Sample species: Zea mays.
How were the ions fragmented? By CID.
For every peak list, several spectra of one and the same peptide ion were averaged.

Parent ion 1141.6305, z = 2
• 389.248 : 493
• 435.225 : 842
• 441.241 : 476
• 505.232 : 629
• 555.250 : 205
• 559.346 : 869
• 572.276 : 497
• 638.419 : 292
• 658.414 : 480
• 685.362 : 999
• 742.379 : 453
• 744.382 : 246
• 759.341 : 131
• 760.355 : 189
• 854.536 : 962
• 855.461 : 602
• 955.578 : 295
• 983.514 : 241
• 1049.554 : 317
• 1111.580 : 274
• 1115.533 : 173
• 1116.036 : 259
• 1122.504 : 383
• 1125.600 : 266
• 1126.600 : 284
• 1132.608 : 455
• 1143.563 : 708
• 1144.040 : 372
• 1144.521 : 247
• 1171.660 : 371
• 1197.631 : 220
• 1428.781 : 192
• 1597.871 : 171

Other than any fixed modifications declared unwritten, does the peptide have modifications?
No modification to report.

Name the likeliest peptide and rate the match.
  ALQQMLGLQQTDTPVVGIITR - 99%

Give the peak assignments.
mz,ion
389.248,y3+
559.346,y5+
658.414,y6+
854.536,y8+
955.578,y9+
1171.660,y11+
1597.871,y15+
1049.554,y19++
441.241,b4+
572.276,b5+
685.362,b6+
742.379,b7+
855.461,b8+
983.514,b9+
1111.580,b10+
555.250,b5-NH3+
1132.608,parent-H2O++

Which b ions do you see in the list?
b4, b5, b6, b7, b8, b9 and b10.